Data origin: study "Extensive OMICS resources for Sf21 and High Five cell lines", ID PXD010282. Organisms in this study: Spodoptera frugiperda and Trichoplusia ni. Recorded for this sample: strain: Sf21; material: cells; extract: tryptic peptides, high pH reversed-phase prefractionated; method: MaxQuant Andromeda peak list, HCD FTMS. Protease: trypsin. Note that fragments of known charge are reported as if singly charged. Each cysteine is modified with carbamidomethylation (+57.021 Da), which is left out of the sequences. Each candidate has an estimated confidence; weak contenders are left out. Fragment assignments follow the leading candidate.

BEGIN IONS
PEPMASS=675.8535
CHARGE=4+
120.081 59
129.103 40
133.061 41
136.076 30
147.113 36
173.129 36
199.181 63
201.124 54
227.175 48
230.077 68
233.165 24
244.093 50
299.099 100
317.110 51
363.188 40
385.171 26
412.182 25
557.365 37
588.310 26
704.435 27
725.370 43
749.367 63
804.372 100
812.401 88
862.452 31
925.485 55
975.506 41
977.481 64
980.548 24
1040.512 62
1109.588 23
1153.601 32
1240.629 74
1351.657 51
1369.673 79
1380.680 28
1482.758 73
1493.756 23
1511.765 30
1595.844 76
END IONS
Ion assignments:
- y1 +K, 147.113
- y3 +SE, 363.188
- y7, 749.367
- y8 +I, 862.452
- y9 +D, 977.481
- b2^2 +KK, 129.103
- b14, 1511.765
- b13-H2O, 1380.680
- b14-H2O, 1493.756
Peptide candidates:
#1 KKPNENVSLADN[+0.9840]SLLVDISDALSEK [30%]
#2 KKPN[+0.9840]ENVSLADNSLLVDISDALSEK [25%]
#3 KKPNEN[+0.9840]VSLADNSLLVDISDALSEK [25%]
Positional isomers that this scan does not fully resolve.
Source protein: Sorting nexin-6 isoform X1 (LOC118280197, A0A9R0F2C1)
Species: Spodoptera frugiperda
Measured neutral mass: 2699.385 Da